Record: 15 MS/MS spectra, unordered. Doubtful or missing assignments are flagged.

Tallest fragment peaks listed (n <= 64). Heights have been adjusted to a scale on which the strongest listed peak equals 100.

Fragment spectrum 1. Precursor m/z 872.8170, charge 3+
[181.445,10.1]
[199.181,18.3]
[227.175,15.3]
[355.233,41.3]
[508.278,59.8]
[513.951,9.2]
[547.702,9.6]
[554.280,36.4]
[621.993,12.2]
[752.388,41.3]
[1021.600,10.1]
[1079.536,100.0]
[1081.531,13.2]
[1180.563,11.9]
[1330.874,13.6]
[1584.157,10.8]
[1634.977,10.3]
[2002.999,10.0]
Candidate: ILQLPLLDDLLSTTPTEPFPYTK isolated at M+1 (confidence 0.90)
Explained intensity: 74% | Measured neutral mass: 2615.429 Da (M+1 peak) | Order taken from the database: L4-D9, L10-T14, P15-E17, P18-F19, P20-K23
Fragment annotation: {"199.181": "a2", "227.175": "b2", "355.233": "b3", "508.278": "y4", "554.280": "PLLDD internal", "752.388": "y6", "1021.600": "b9", "1079.536": "y9"}

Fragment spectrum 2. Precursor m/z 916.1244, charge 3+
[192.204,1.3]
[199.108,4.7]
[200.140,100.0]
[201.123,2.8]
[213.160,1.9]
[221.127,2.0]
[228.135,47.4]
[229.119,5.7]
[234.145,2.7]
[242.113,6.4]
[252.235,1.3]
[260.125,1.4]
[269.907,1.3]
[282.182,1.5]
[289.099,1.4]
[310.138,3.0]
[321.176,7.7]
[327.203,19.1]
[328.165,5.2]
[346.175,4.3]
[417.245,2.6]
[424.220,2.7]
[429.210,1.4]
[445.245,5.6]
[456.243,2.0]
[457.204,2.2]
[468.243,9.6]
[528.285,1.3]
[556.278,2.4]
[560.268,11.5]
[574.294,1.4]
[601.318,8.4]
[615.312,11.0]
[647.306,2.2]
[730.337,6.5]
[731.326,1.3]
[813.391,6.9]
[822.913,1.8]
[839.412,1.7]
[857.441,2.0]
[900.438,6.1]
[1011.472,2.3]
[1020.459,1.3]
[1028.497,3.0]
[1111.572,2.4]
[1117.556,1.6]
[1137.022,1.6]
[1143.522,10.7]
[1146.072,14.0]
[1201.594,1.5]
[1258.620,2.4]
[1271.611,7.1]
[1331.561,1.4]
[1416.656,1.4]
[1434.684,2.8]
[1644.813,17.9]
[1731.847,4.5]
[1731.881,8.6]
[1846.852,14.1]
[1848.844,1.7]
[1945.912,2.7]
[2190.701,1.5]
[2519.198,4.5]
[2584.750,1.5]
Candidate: [Carbamidomethyl]-GIVEPTFVDSPLYKDQGIDFFSSK (confidence 0.70)
Measured neutral mass: 2745.351 Da
Fragment annotation: {"199.108": "PT internal", "200.140": "a2", "201.123": "VE-CO internal", "213.160": "IV internal", "228.135": "b2", "229.119": "VE internal", "234.145": "y2", "321.176": "y3", "327.203": "b3", "328.165": "PTF-H2O internal", "346.175": "PTF internal", "429.210": "KDQG internal", "445.245": "PTFV internal", "456.243": "b4", "468.243": "y4", "560.268": "PTFVD internal", "615.312": "y5", "730.337": "y6", "822.913": "y14(2+)", "857.441": "y15-H2O(2+)", "900.438": "y8", "1011.472": "y9-NH3", "1028.497": "y9", "1143.522": "y10", "1146.072": "y20(2+)", "1201.594": "y21-H2O(2+)", "1271.611": "y11", "1416.656": "y12-H2O", "1434.684": "y12", "1644.813": "y14", "1731.847": "y15", "1846.852": "y16", "2519.198": "y22"}

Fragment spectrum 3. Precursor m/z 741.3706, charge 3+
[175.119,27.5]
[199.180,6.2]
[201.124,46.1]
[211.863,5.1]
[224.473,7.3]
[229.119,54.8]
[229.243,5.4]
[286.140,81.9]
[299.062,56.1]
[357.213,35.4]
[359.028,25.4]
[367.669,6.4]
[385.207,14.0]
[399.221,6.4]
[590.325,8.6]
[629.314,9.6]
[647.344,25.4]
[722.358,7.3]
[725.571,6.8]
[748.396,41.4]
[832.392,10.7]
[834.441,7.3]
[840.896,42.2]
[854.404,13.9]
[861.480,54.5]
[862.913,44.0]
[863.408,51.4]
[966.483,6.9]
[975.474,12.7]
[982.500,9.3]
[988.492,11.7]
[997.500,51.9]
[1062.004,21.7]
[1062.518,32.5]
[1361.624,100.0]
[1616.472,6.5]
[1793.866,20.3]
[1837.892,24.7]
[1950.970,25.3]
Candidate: VEGVLPELVGGSADLTGSNLTR with a calcium ion in place of two protons (+37.947 Da); the site is not settled (confidence 0.40)
Measured neutral mass: 2221.090 Da
Fragment annotation: {"175.119": "y1", "201.124": "a2", "229.119": "b2", "286.140": "b3", "357.213": "a4", "385.207": "b4", "590.325": "y5", "647.344": "y6", "748.396": "y7", "854.404": "y17-NH3(2+)", "861.480": "y8", "862.913": "y17(2+)", "863.408": "y17(2+) 13C", "988.492": "y20-H2O(2+)", "997.500": "y20(2+)", "1062.004": "y21(2+)", "1361.624": "b14", "1837.892": "y18"}

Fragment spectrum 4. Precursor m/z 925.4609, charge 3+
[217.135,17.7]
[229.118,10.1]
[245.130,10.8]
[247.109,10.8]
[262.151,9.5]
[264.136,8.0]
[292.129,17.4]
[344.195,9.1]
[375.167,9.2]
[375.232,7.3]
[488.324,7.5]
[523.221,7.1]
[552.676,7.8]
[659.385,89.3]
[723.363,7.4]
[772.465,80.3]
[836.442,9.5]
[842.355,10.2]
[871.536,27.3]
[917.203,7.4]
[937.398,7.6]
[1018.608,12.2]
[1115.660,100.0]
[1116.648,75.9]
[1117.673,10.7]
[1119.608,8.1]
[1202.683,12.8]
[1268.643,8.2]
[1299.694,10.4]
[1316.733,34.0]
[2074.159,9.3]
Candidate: QYTFWDLDSSAAANSPFVIGNLLSR isolated at M+2 (confidence 0.90)
Explained intensity: 75% | Measured neutral mass: 2773.361 Da (M+2 peak) | Order taken from the database: Q1-Y2, T3-A13, G20-N21, S24-R25
Fragment annotation: {"217.135": "PF-CO internal", "229.118": "DL internal", "245.130": "PF internal", "262.151": "y2", "264.136": "a2", "292.129": "b2", "344.195": "PFV internal", "375.167": "b3-H2O", "375.232": "y3", "488.324": "y4", "523.221": "b4-NH3", "659.385": "y6", "772.465": "y7", "871.536": "y8", "937.398": "b7-NH3", "1018.608": "y9", "1115.660": "y10", "1202.683": "y11", "1299.694": "y12-NH3", "1316.733": "y12"}

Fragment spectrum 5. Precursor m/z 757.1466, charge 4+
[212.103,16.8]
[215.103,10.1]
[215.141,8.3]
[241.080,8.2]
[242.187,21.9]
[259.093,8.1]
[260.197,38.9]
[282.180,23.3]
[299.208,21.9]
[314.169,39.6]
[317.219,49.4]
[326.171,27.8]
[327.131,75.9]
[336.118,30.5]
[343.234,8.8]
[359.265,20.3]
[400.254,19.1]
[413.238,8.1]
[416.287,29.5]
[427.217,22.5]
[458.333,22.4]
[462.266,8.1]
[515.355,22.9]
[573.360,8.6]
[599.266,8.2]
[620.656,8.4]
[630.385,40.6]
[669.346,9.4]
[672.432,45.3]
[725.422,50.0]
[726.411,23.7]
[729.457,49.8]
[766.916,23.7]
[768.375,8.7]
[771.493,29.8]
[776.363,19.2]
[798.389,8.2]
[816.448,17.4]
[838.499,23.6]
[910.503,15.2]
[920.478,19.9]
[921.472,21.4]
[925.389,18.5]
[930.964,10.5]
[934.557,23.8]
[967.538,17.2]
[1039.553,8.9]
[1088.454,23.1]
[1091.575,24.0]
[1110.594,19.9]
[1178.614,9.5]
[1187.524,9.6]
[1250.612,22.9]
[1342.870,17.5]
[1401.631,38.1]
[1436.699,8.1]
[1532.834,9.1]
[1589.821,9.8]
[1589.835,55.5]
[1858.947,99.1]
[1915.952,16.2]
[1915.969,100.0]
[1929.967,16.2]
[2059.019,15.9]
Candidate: [Carbamidomethyl]-LKTPIDLEEAPNDPEKEDYVVDVVLK (confidence 0.70)
Measured neutral mass: 3024.557 Da
Fragment annotation: {"242.187": "y2-H2O", "260.197": "y2", "282.180": "b2-NH3", "299.208": "b2", "314.169": "VVD internal", "326.171": "PID internal", "327.131": "PND internal", "359.265": "y3", "400.254": "b3", "413.238": "VVDV internal", "427.217": "TPID internal", "458.333": "y4", "573.360": "y5", "599.266": "PEKED internal", "672.432": "y6", "725.422": "b6", "766.916": "y13(2+)", "771.493": "y7", "838.499": "b7", "921.472": "y16-NH3(2+)", "934.557": "y8", "967.538": "b8", "1178.614": "y10", "1532.834": "y13", "1858.947": "y16", "1929.967": "y17", "2059.019": "y18"}

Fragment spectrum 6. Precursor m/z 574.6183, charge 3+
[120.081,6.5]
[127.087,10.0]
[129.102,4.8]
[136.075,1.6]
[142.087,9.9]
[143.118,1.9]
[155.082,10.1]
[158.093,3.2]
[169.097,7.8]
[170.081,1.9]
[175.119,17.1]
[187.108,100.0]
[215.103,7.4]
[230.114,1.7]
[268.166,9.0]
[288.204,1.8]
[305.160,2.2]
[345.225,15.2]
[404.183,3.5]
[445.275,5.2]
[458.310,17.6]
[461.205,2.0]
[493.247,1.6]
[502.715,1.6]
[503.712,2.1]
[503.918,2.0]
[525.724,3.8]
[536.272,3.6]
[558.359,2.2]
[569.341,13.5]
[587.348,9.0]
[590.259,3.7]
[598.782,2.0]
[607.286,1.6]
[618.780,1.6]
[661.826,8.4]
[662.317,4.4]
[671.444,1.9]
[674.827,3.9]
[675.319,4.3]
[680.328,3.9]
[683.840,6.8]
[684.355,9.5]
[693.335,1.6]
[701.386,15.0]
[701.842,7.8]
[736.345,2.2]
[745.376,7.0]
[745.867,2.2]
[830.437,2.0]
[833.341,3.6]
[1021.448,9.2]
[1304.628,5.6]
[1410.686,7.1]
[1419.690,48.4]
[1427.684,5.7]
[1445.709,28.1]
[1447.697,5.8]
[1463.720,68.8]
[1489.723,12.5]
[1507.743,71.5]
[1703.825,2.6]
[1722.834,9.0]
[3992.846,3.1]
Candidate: DVPGLLGTTENELGIR with a calcium ion in place of two protons (+37.947 Da); the site is not settled (confidence 0.90)
Measured neutral mass: 1720.833 Da
Fragment annotation: {"127.087": "PG-CO internal", "155.082": "PG internal", "158.093": "y1-NH3", "175.119": "y1", "187.108": "a2", "215.103": "b2", "268.166": "PGL internal", "288.204": "y2", "345.225": "y3", "458.310": "y4", "536.272": "y15(3+)", "569.341": "y5-H2O", "587.348": "y5", "684.355": "y6-NH3", "701.386": "y6", "745.376": "y14-H2O(2+)", "745.867": "y14-NH3(2+)", "1021.448": "b10", "1410.686": "y13", "1489.723": "y14-H2O", "1507.743": "y14"}

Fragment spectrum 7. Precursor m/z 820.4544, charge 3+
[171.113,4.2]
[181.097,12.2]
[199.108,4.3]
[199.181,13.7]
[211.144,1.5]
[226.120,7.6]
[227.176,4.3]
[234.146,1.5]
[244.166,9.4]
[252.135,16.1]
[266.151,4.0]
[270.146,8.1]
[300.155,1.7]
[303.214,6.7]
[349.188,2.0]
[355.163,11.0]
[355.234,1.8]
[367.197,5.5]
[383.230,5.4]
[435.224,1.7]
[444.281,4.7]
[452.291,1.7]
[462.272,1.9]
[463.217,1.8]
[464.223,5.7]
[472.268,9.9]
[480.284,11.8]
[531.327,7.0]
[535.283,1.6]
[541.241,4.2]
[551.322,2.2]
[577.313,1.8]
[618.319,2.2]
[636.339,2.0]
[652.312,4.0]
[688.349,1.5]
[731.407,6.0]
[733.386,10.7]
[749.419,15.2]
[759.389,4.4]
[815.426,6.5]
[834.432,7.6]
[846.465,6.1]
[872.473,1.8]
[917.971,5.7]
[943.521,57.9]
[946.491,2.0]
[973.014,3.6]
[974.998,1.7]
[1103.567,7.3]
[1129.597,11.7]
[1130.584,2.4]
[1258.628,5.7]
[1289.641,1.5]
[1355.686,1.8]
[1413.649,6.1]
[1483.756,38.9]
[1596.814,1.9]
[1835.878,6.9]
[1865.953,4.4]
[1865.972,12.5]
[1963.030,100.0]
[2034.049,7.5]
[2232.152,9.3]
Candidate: IIPTAPPATLPQEWPLSDLDRK isolated at M+1 (confidence 0.99)
Explained intensity: 75% | Protein's organism: Verticillium dahliae | Measured neutral mass: 2458.341 Da (M+1 peak) | Order taken from the database: P3-T4, P7-T9, P11-Q12, S17-D18, L19-D20, R21-K22
Fragment annotation: {"171.113": "PT-CO internal", "181.097": "PT-H2O internal", "199.108": "PT internal", "199.181": "a2", "211.144": "IP internal", "226.120": "PQ internal", "227.176": "b2", "252.135": "PTA-H2O internal", "266.151": "APP internal", "270.146": "PTA internal", "303.214": "y2", "355.163": "PQE internal", "367.197": "y6(2+)", "383.230": "IPTA internal", "472.268": "y8(2+)", "480.284": "PPATL internal", "531.327": "y4", "541.241": "PQEW internal", "733.386": "y6", "846.465": "y7", "943.521": "y8", "973.014": "y17-H2O(2+)", "1129.597": "y9", "1258.628": "y10", "1483.756": "y12", "1596.814": "y13", "1865.972": "y16", "1963.030": "y17", "2034.049": "y18", "2232.152": "y20"}

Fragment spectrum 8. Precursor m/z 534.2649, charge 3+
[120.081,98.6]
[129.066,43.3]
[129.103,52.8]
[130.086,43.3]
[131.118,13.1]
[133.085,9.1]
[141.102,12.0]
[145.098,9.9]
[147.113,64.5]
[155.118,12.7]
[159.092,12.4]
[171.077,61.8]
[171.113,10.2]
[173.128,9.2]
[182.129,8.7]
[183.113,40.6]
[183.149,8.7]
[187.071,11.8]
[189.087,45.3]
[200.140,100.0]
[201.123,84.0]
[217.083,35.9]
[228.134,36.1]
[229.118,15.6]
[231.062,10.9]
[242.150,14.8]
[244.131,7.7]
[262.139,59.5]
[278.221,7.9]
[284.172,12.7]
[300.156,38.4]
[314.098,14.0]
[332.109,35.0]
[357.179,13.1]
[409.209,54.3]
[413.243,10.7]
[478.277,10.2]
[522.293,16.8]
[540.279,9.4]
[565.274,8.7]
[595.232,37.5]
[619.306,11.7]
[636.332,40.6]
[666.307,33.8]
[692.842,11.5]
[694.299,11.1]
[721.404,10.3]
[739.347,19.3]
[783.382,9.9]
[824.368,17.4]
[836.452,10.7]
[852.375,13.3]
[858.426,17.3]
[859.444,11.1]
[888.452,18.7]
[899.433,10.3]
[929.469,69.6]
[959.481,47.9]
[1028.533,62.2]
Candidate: TDDLQVASLNLFDK with a sodium ion in place of a proton (+21.982 Da) (unlocalised) (confidence 0.90)
Protein's organism: Verticillium dahliae | Measured neutral mass: 1599.773 Da
Fragment annotation: {"120.081": "imm F", "129.103": "y1-H2O", "130.086": "y1-NH3", "147.113": "y1", "189.087": "a2", "217.083": "b2", "244.131": "y2-H2O", "262.139": "y2", "409.209": "y3", "522.293": "y4", "595.232": "b5", "619.306": "y5-NH3", "636.332": "y5", "666.307": "a6", "694.299": "b6", "836.452": "y7", "852.375": "b8"}

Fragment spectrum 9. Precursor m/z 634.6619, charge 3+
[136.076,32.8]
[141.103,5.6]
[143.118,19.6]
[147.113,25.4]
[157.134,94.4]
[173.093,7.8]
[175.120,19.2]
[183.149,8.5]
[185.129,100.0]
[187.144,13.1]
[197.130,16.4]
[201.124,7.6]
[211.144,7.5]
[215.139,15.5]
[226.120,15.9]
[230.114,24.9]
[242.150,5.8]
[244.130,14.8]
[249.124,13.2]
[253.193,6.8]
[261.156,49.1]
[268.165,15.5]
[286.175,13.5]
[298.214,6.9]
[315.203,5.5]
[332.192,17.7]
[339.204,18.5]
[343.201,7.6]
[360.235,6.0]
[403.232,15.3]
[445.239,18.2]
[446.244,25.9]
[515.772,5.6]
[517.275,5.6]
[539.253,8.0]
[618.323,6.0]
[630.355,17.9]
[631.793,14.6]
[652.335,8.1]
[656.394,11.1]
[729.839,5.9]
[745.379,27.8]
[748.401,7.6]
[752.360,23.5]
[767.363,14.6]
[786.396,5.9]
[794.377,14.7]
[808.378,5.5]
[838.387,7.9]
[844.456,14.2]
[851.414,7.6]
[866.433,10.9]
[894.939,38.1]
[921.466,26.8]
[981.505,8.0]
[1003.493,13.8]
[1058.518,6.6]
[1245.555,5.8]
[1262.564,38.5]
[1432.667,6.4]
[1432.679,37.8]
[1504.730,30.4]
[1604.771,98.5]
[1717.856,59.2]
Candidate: IAITAGIGSDHVDLNAANK and a sodium ion in place of a proton (+21.982 Da), position not fixed by the fragments (confidence 0.90)
Measured neutral mass: 1900.964 Da
Fragment annotation: {"147.113": "y1", "157.134": "a2", "173.093": "TA internal", "185.129": "b2", "187.144": "IT-CO internal", "197.130": "IT-H2O internal", "215.139": "IT internal", "230.114": "TAG internal", "242.150": "AGI internal", "244.130": "y2-NH3", "261.156": "y2", "268.165": "AIT-H2O internal", "286.175": "AIT internal", "298.214": "b3", "332.192": "y3", "403.232": "y4", "517.275": "y5", "630.355": "y6", "631.793": "y12(2+)", "745.379": "y7", "752.360": "y15(2+)", "794.377": "y16-NH3(2+)", "844.456": "y8", "894.939": "y18(2+)", "921.466": "b10", "981.505": "y9", "1058.518": "b11", "1245.555": "y12-NH3", "1262.564": "y12", "1432.679": "y14", "1604.771": "y16", "1717.856": "y17"}

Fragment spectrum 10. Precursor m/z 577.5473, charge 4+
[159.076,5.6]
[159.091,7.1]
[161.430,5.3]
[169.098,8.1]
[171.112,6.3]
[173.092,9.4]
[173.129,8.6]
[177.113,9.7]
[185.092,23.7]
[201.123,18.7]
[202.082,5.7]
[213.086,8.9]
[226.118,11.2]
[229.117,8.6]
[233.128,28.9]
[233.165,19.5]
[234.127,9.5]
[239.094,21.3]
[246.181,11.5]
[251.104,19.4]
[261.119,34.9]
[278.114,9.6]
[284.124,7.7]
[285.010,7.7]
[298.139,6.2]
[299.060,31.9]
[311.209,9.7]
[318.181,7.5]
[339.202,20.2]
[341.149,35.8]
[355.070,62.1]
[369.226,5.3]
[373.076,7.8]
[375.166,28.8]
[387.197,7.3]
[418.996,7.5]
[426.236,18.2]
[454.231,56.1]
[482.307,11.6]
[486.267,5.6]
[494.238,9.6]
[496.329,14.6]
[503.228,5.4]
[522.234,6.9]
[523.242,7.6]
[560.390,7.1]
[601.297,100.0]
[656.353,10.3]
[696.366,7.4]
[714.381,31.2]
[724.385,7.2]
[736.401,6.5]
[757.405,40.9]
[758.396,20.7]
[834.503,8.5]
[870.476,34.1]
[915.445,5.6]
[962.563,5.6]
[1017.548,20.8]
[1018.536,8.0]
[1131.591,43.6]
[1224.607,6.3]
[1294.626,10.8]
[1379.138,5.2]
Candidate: DPAGLFLSNPYNFLTC[Carbamidomethyl]HLVK isolated at M+1 (confidence 0.98)
Explained intensity: 58% | Protein's organism: Verticillium dahliae | Measured neutral mass: 2306.160 Da (M+1 peak) | Order taken from the database: D1-P2, S8-N9, P10-Y11, H17-L18, V19-K20
Fragment annotation: {"169.098": "PA internal", "171.112": "GL internal", "173.129": "LS-CO internal", "185.092": "a2", "201.123": "LS internal", "202.082": "SN internal", "213.086": "b2", "226.118": "PAG internal", "246.181": "y2", "278.114": "YN internal", "284.124": "b3", "318.181": "GLF internal", "339.202": "PAGL internal", "341.149": "b4", "375.166": "NPY internal", "426.236": "a5", "454.231": "b5", "486.267": "PAGLF internal", "496.329": "y4", "522.234": "PYNF internal", "601.297": "b6", "656.353": "y5", "696.366": "y11(2+)", "714.381": "b7", "757.405": "y6", "870.476": "y7", "915.445": "b9", "1017.548": "y8", "1131.591": "y9"}

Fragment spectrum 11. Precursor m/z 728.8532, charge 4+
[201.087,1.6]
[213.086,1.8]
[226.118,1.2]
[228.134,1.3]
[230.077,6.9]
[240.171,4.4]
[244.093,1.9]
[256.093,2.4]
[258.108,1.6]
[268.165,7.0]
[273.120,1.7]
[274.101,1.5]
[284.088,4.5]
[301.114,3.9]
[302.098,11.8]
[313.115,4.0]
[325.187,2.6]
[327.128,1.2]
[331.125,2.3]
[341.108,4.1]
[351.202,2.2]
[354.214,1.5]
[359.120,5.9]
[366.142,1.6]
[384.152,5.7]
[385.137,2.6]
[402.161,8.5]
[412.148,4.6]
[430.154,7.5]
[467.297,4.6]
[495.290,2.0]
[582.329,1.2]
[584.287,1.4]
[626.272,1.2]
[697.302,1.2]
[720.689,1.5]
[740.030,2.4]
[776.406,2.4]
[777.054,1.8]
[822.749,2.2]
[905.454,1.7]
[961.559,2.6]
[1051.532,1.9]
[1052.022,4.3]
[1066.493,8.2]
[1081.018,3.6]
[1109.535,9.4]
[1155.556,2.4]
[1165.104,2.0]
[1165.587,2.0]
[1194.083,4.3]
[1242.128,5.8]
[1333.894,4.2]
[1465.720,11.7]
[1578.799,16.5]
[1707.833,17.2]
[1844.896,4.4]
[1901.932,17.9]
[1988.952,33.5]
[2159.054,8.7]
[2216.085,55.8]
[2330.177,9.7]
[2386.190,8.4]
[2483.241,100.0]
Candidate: AGN[Deamidated]GEPGIGGLSGHELGSVRPAQGEFFDR (confidence 0.90)
Explained intensity: 79% | Protein's organism: Verticillium dahliae | Measured neutral mass: 2911.384 Da | Order taken from the database: A1-N3, G17-R20, P21-E25, F26-R29
Fragment annotation: {"228.134": "GIG internal", "230.077": "GN[Deamidated]G internal", "244.093": "b3", "268.165": "PGI internal", "273.120": "y2-NH3", "284.088": "b4-NH3", "301.114": "b4", "302.098": "N[Deamidated]GE internal", "325.187": "PGIG internal", "359.120": "GN[Deamidated]GE internal", "402.161": "a5", "412.148": "b5-H2O", "430.154": "b5", "495.290": "PGIGGL internal", "584.287": "y4", "697.302": "b8", "777.054": "b25(3+)", "1051.532": "y19(2+)", "1066.493": "y9", "1165.104": "y22(2+)", "1242.128": "y24(2+)", "1465.720": "y13", "1578.799": "y14", "1707.833": "y15", "1844.896": "y16", "1901.932": "y17", "1988.952": "y18", "2159.054": "y20", "2216.085": "y21", "2386.190": "y23", "2483.241": "y24"}

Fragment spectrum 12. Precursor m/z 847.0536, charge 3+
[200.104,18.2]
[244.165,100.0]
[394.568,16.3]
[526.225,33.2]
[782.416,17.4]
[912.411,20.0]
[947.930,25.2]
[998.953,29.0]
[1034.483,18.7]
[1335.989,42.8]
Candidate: QASANATASATEDQASDHTAQTHPK isolated at M+1 (confidence 0.90)
Explained intensity: 67% | Protein's organism: Verticillium dahliae | Measured neutral mass: 2538.139 Da (M+1 peak) | Order taken from the database: Q1-A2, S3-T7, S9-H18, T19-H23, P24-K25
Fragment annotation: {"200.104": "b2", "244.165": "y2", "526.225": "b6-NH3", "782.416": "y7", "912.411": "y17(2+)", "947.930": "y18(2+)"}

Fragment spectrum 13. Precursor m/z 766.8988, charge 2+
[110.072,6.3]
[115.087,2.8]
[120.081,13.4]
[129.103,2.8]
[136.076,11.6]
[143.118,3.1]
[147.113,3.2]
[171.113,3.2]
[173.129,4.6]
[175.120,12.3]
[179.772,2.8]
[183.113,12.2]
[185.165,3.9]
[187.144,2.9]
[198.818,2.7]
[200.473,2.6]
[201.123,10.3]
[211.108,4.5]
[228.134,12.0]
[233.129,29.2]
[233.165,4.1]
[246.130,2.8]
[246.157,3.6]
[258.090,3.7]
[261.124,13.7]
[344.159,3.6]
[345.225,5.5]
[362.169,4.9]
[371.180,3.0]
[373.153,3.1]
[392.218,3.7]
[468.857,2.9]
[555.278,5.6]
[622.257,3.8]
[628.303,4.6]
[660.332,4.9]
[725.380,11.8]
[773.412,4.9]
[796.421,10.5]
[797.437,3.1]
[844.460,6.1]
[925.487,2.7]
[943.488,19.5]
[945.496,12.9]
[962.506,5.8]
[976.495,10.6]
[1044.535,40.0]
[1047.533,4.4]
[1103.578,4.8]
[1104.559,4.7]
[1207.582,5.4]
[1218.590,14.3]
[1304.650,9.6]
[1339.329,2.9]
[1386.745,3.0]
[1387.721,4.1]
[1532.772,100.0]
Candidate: LNPYTFAGLYGTSK isolated at M+1 (confidence 0.99)
Explained intensity: 32% | Protein's organism: Verticillium dahliae | Measured neutral mass: 1531.783 Da (M+1 peak) | Order taken from the database: L1-N2, P3-Y4, G8-L9, G11-S13
Fragment annotation: {"120.081": "imm F", "129.103": "y1-H2O", "136.076": "imm Y", "147.113": "y1", "211.108": "b2-NH3", "228.134": "b2", "344.159": "PYT-H2O internal", "362.169": "PYT internal", "392.218": "y4", "555.278": "y5", "725.380": "y7", "796.421": "y8", "925.487": "y9-H2O", "943.488": "y9", "1044.535": "y10", "1304.650": "y12"}

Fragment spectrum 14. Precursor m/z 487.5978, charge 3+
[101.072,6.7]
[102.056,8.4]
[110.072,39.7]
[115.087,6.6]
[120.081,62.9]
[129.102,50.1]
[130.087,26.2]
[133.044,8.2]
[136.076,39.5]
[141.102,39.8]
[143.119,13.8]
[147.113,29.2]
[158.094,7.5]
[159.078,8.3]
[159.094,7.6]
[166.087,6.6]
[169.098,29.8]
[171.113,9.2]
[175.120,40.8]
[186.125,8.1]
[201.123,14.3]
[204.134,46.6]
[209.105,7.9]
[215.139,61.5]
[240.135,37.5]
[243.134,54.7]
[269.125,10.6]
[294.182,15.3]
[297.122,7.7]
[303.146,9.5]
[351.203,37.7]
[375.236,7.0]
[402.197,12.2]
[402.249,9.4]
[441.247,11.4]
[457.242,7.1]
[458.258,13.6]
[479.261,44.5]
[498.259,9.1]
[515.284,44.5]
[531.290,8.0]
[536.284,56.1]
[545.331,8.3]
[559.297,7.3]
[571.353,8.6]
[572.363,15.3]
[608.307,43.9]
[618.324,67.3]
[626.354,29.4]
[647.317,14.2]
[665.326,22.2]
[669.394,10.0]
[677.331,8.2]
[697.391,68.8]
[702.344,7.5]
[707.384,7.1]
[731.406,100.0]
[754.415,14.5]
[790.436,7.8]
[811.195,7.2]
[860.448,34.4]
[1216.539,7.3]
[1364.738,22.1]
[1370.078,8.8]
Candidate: [Carbamidomethyl]-KSEIPAAVEGGAFK (confidence 0.45); or K[Carbamidomethyl]SEIPAAVEGGAFK (confidence 0.20)
The doubt is over which residue is modified.
Measured neutral mass: 1459.772 Da
Fragment annotation, taking the likeliest candidate: {"102.056": "imm E", "120.081": "imm F", "129.102": "y1-H2O", "130.087": "y1-NH3", "147.113": "y1", "186.125": "b1", "240.135": "y5(2+)", "294.182": "y2", "402.197": "b3", "479.261": "y5", "498.259": "b4-NH3", "515.284": "b4", "608.307": "y6", "707.384": "y7", "754.415": "b7"}

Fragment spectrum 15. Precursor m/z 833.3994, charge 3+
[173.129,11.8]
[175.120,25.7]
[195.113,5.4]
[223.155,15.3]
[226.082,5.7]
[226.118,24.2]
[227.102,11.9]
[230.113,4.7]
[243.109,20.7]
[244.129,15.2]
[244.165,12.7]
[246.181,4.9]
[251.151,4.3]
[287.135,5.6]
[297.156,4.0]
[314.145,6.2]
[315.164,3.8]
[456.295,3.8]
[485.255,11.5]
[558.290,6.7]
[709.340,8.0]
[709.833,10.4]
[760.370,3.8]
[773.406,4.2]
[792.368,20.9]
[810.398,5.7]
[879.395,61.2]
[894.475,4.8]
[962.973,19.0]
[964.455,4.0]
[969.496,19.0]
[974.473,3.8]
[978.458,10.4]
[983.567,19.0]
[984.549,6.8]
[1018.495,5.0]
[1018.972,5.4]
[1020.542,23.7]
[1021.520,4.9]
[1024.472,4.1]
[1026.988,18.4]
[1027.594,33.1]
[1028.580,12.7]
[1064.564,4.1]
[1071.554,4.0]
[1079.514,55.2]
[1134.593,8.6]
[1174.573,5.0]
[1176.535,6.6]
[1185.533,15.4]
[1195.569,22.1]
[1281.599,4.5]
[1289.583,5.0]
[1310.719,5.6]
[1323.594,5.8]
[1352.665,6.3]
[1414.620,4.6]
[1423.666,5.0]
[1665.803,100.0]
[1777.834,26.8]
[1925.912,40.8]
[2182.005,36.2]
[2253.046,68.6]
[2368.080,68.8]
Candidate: KDAEQFLANREDTVSGGTSWER isolated at M+2 (confidence 0.99)
Explained intensity: 50% | Measured neutral mass: 2497.176 Da (M+2 peak) | Order taken from the database: L7-R10, E11-D12, G16-E21
Fragment annotation: {"175.120": "y1", "226.118": "b2-H2O", "227.102": "b2-NH3", "244.129": "b2", "287.135": "y2-NH3", "297.156": "b3-H2O", "315.164": "b3", "709.340": "b12(2+)", "792.368": "y7", "879.395": "y8", "962.973": "y17(2+)", "978.458": "y9", "1018.495": "y18-NH3(2+)", "1026.988": "y18(2+)", "1079.514": "y10", "1176.535": "y11-H2O", "1323.594": "y12", "1777.834": "y16", "2182.005": "y19", "2253.046": "y20", "2368.080": "y21"}

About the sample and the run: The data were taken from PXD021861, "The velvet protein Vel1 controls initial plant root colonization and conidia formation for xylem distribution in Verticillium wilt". The biological material was derived from Verticillium dahliae JR2. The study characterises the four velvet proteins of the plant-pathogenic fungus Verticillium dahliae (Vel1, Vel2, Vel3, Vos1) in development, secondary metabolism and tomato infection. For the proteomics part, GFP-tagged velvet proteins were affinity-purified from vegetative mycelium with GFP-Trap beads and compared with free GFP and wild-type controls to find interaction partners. Proteins were subjected to digestion with trypsin. The instrument used was Q Exactive HF. Charge deconvolution was applied to those fragments whose charge was readable.